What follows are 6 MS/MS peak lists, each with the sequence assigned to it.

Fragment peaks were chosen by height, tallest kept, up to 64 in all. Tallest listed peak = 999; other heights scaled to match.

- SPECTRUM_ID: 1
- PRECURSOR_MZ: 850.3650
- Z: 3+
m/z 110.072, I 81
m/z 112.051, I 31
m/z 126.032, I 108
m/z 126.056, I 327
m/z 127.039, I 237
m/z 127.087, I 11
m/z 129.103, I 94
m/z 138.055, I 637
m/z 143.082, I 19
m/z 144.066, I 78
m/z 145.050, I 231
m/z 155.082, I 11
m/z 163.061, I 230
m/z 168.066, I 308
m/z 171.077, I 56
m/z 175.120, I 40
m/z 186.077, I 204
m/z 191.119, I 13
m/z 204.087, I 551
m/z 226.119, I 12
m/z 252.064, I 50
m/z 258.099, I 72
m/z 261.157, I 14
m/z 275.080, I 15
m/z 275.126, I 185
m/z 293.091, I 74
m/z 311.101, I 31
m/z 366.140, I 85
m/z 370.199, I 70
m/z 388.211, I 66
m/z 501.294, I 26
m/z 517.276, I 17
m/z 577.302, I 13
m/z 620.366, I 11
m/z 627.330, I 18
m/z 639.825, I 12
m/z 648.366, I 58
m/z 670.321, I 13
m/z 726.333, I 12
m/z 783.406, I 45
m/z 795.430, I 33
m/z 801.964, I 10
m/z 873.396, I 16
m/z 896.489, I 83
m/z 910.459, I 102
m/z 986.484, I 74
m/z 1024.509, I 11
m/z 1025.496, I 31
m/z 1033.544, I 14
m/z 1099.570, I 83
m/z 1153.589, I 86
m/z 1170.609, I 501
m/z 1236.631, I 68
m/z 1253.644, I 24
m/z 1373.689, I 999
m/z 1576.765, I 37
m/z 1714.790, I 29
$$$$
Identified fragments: 110.07 immonium H, 129.10 y1-H2O+, 138.06 ox HexNAc fragment, 144.07 ox HexNAc fragment, 168.07 ox HexNAc-2H2O, 186.08 ox HexNAc-H2O, 204.09 ox HexNAc, 261.16 y2+, 275.13 b2+, 366.14 ox HexHexNAc, 370.20 b3-H2O+, 388.21 b3+, 501.29 b4+, 517.28 y8++, 620.37 a5+, 648.37 b5+, 670.32 y5+, 783.41 y6+, 795.43 b6+, 896.49 y7+, 910.46 b7+, 1024.51 b8+, 1033.54 y8+, 1170.61 Y0+, 1373.69 Y1+, 1576.77 Y2+
Putative peptide: HHILFFDN[Glycan:HexNAc2Hex6]K [90%]
Share of listed intensity explained: 68% | From protein: Protein disulfide-isomerase (A0A913X8F3) | Species: Exaiptasia diaphana | Precursor neutral mass: 2548.073 Da

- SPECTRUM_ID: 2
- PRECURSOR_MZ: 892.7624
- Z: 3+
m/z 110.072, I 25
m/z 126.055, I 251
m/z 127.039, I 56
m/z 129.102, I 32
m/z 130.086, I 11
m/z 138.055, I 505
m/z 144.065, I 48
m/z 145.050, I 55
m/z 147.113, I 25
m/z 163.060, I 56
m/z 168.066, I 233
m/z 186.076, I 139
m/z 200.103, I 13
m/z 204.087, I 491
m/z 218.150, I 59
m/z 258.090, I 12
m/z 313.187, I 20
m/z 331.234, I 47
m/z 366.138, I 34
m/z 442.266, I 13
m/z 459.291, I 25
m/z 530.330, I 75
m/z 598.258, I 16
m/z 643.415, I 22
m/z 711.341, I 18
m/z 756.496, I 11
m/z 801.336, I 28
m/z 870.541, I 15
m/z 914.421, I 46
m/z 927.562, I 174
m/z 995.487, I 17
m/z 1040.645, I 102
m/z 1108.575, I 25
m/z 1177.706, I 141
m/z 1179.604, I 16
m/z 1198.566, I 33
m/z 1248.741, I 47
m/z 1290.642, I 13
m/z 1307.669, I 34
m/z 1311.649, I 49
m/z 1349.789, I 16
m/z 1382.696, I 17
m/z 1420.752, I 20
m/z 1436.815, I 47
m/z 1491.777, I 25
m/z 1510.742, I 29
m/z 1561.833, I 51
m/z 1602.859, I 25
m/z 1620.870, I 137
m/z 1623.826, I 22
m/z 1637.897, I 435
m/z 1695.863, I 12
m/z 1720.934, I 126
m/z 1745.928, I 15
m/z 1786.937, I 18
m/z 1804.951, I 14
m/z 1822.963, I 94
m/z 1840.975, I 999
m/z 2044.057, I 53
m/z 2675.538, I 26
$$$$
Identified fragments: 110.07 immonium H, 129.10 y1-H2O+, 130.09 y1-NH3+, 138.06 ox HexNAc fragment, 144.07 ox HexNAc fragment, 147.11 y1+, 168.07 ox HexNAc-2H2O, 186.08 ox HexNAc-H2O, 200.10 int(AQ), 204.09 ox HexNAc, 218.15 y2+, 313.19 int(IAQ), 331.23 y3+, 366.14 ox HexHexNAc, 442.27 y4-NH3+, 459.29 y4+, 530.33 y5+, 598.26 b6+, 643.42 y6+, 711.34 b7+, 756.50 y7+, 870.54 y8+, 927.56 y9+, 995.49 b10+, 1040.65 y10+, 1108.58 b11+, 1177.71 y11+, 1179.60 b12+, 1248.74 y12+, 1290.64 b13-NH3+, 1307.67 b13+, 1349.79 y13+, 1420.75 b14+, 1436.82 y14+, 1491.78 b15+, 1637.90 Y0+, 1840.98 Y1+, 2044.06 Y2+
Putative peptide: SNSTAHLGNLIAQLAK with an N-glycan of about 1038 Da, composition not settled [90%]
Precursor neutral mass: 2675.265 Da

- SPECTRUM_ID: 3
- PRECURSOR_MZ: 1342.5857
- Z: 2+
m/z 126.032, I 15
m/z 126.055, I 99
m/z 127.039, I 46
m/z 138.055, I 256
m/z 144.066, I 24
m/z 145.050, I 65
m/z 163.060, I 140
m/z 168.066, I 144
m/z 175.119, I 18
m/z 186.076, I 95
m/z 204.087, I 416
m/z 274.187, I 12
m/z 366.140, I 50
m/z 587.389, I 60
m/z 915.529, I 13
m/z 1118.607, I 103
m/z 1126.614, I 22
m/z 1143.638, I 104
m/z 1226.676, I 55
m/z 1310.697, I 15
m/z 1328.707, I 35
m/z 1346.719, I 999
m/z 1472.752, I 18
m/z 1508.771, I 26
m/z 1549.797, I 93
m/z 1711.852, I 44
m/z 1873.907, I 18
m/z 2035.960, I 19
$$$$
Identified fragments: 138.06 ox HexNAc fragment, 144.07 ox HexNAc fragment, 168.07 ox HexNAc-2H2O, 175.12 y1+, 186.08 ox HexNAc-H2O, 204.09 ox HexNAc, 274.19 y2+, 366.14 ox HexHexNAc, 587.39 y5+, 915.53 y8+, 1143.64 Y0+, 1346.72 Y1+, 1549.80 Y2+, 1711.85 Y3+, 1873.91 Y4+, 2035.96 Y5+
Putative peptide: IDVN[Glycan:HexNAc2Hex7]DTLVVR [90%]
Share of listed intensity explained: 79% | From protein: Aminopeptidase NAALADL1 (A0A913YRL4) | Species: Exaiptasia diaphana | Precursor neutral mass: 2683.157 Da

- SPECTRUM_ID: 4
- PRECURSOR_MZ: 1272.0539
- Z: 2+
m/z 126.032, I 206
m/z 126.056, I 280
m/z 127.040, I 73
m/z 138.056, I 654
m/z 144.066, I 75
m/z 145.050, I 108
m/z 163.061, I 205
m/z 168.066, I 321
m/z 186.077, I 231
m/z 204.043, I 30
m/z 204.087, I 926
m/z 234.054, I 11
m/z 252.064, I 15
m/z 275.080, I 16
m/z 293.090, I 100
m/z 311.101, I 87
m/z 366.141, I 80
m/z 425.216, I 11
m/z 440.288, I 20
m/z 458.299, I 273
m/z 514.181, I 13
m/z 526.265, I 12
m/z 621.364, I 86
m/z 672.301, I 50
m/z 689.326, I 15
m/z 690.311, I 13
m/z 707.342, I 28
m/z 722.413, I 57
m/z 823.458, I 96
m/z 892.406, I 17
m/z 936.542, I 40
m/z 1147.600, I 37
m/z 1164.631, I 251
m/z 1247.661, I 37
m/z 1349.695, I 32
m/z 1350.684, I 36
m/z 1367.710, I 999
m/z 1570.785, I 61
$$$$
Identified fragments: 138.06 ox HexNAc fragment, 144.07 ox HexNAc fragment, 168.07 ox HexNAc-2H2O, 186.08 ox HexNAc-H2O, 204.09 ox HexNAc, 366.14 ox HexHexNAc, 425.22 b4-H2O+, 440.29 y4-H2O+, 458.30 y4+, 526.27 b5-H2O+, 621.36 y5+, 689.33 b6-H2O+, 690.31 b6-NH3+, 707.34 b6+, 722.41 y6+, 823.46 y7+, 936.54 y8+, 1164.63 Y0+, 1367.71 Y1+, 1570.79 Y2+
Putative peptide: NN[Glycan:HexNAc2Hex6]ITTYPTIK [90%]
Share of listed intensity explained: 76% | From protein: Thioredoxin domain-containing protein (A0A913YMQ9) | Species: Exaiptasia diaphana | Precursor neutral mass: 2542.093 Da

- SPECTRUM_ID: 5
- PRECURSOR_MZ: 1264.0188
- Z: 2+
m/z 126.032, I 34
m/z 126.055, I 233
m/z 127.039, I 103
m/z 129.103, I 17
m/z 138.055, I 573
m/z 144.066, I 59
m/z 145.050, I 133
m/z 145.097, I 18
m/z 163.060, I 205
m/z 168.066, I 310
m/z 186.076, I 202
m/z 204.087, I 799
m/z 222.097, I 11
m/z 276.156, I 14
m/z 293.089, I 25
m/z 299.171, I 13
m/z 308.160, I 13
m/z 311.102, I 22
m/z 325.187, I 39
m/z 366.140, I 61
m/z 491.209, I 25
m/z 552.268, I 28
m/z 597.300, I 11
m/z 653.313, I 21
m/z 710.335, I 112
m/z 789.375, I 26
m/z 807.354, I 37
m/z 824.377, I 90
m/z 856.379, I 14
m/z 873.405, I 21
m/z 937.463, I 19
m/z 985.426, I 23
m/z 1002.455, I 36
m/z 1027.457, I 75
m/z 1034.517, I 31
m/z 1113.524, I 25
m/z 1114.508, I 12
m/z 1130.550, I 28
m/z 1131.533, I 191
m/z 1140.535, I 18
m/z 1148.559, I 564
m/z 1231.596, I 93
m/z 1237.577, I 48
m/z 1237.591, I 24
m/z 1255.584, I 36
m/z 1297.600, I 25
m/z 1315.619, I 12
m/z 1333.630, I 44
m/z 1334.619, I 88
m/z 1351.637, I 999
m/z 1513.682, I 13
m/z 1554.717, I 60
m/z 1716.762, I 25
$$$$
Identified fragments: 129.10 y1-H2O+, 138.06 ox HexNAc fragment, 144.07 ox HexNAc fragment, 168.07 ox HexNAc-2H2O, 186.08 ox HexNAc-H2O, 204.09 ox HexNAc, 276.16 y2+, 308.16 b3-NH3+, 325.19 b3+, 366.14 ox HexHexNAc, 552.27 y4+, 597.30 b6+, 653.31 y5+, 710.34 y6+, 807.35 y7-NH3+, 824.38 y7+, 856.38 b8-NH3+, 873.41 b8+, 937.46 y8+, 985.43 b9-NH3+, 1002.46 b9+, 1034.52 y9+, 1148.56 Y0+, 1351.64 Y1+, 1554.72 Y2+, 1716.76 Y3+
Putative peptide: NPIN[Glycan:HexNAc2Hex6]GTFEEK [90%]
Share of listed intensity explained: 73% | From protein: Calnexin (A0A913YSJ0) | Species: Exaiptasia diaphana | Precursor neutral mass: 2526.023 Da

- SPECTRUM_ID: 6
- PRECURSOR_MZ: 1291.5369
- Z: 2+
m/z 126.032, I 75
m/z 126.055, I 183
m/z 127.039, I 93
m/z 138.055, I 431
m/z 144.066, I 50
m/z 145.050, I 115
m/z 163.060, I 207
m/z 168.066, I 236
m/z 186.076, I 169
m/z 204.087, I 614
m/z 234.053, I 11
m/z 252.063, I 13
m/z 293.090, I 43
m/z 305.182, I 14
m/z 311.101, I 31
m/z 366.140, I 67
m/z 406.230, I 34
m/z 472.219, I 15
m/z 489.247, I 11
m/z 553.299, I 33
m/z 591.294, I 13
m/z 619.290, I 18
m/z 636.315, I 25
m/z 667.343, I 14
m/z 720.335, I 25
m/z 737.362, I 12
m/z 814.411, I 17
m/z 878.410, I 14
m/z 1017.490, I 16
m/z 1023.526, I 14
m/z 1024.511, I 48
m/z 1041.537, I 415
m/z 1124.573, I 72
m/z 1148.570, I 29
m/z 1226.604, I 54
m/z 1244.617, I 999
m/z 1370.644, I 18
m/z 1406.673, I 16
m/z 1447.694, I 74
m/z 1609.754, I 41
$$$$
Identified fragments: 138.06 ox HexNAc fragment, 144.07 ox HexNAc fragment, 168.07 ox HexNAc-2H2O, 186.08 ox HexNAc-H2O, 204.09 ox HexNAc, 305.18 y3+, 366.14 ox HexHexNAc, 406.23 y4+, 472.22 b5-NH3+, 489.25 b5+, 553.30 y5+, 619.29 b6-NH3+, 636.32 b6+, 667.34 y6+, 720.34 b7-NH3+, 737.36 b7+, 814.41 y7+, 878.41 b9-NH3+, 1041.54 Y0+, 1244.62 Y1+, 1447.69 Y2+, 1609.75 Y3+
Putative peptide: AGVFN[Glycan:HexNAc2Hex7]FTSAK [90%]
Share of listed intensity explained: 76% | From protein: Translocon-associated protein subunit beta (A0A913XIR3) | Species: Exaiptasia diaphana | Precursor neutral mass: 2581.059 Da

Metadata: Organism: Exaiptasia diaphana. Proteins were subjected to digestion with trypsin. Note that fragments of known charge are reported as if singly charged.